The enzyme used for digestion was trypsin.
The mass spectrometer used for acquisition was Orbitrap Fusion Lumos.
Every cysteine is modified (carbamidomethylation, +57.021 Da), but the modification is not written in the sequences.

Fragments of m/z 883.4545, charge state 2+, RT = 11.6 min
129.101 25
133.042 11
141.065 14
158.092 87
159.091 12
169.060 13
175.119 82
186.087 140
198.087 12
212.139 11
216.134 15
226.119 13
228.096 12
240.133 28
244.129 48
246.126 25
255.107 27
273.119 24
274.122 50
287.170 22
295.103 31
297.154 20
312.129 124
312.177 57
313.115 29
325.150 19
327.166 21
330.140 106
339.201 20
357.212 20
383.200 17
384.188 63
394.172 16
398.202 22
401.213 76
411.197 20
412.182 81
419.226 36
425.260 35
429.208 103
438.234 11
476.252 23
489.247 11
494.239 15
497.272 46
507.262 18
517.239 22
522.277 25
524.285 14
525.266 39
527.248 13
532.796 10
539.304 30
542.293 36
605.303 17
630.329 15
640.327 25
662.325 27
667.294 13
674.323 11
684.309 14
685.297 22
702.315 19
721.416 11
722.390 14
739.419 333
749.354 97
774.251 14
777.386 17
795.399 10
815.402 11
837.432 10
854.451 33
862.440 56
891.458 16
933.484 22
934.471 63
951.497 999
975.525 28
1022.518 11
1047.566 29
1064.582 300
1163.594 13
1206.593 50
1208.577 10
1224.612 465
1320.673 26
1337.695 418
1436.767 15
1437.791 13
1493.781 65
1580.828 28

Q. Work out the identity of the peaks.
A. 951.50 = y8+; 1224.61 = y10+; 1337.70 = y11+; 739.42 = y6+; 1064.58 = y9+; 186.09 = b2+; 312.13 = b4-H2O+; 330.14 = b4+; 429.21 = b5+; 158.09 = a2+; 175.12 = y1+; 412.18 = b5-NH3+; 401.21 = a5+; 1493.78 = y13+; 934.47 = y8-NH3+; 312.18 = y2+; 1206.59 = y10-H2O+; 274.12 = LC internal; 244.13 = SGV internal; 525.27 = b6-NH3+; 542.29 = b6+; 425.26 = y3+; 854.45 = y7+; 539.30 = y4+; 1047.57 = y9-NH3+; 313.12 = b4-NH3+; 1580.83 = y14+; 255.11 = b3-H2O+; 1320.67 = y11-NH3+; 640.33 = PDSLNL internal; 246.13 = LC-CO internal; 522.28 = y4-NH3+; 273.12 = b3+; 476.25 = y8++; 685.30 = b7-NH3+; 933.48 = y8-H2O+; 411.20 = b5-H2O+; 357.21 = SGVL internal; 702.32 = b7+; 1436.77 = y12+; 684.31 = b7-H2O+; 524.29 = b6-H2O+; 722.39 = y6-NH3+; 527.25 = PDSLN internal; 169.06 = b2-NH3+; 226.12 = SGV-H2O internal; 674.32 = a7+; 815.40 = b8+; 133.04 = C(cam) immonium; 532.80 = y9++

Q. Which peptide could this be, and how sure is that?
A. NASGVLCLPDSLNLHR (prob. 99%)